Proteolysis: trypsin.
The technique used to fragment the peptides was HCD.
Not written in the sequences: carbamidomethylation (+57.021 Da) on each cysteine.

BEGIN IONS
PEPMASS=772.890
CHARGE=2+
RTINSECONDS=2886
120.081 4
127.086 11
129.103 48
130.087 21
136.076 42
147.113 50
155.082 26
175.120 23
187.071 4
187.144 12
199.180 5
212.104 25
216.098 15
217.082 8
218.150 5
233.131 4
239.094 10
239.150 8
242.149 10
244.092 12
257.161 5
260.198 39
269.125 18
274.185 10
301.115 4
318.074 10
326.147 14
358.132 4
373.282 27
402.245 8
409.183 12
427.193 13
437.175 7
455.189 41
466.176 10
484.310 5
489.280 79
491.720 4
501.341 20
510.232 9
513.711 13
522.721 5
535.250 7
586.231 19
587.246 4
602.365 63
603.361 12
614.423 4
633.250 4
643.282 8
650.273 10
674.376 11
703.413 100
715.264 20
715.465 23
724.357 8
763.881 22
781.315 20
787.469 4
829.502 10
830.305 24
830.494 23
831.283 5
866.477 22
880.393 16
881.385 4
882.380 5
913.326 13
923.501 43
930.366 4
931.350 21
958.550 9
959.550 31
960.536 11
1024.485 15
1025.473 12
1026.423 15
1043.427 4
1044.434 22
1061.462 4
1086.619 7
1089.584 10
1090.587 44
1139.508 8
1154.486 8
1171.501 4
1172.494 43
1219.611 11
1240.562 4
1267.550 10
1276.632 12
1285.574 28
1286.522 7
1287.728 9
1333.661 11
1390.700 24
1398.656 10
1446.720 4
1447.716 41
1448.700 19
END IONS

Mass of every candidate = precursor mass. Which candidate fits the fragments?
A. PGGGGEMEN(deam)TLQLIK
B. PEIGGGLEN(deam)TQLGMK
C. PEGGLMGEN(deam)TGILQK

Pick A, PGGGGEMEN(deam)TLQLIK. Per candidate, the matched b and y ions number 26 for A, 4 for B and 6 for C.

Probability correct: 99%
Assignments: 127.086 a2; 129.103 y1-H2O; 130.087 y1-NH3; 147.113 y1; 155.082 b2; 187.071 int(GE); 212.104 b3; 217.082 int(N(deam)T); 242.149 int(LQ); 244.092 int(GGE); 260.198 y2; 269.125 b4; 301.115 int(GGGE); 326.147 b5; 373.282 y3; 427.193 a6; 437.175 b6-H2O; 455.189 b6; 484.310 y4-NH3; 501.341 y4; 586.231 b7; 614.423 y5; 715.264 b8; 715.465 y6; 724.357 y14^2; 763.881 parent-H2O^2; 830.305 b9; 830.494 y7; 913.326 b10-H2O; 931.350 b10; 959.550 y8; 1026.423 b11-H2O; 1044.434 b11; 1090.587 y9; 1154.486 b12-H2O; 1172.494 b12; 1267.550 b13-H2O; 1285.574 b13; 1333.661 y12; 1390.700 y13; 1398.656 b14; 1447.716 y14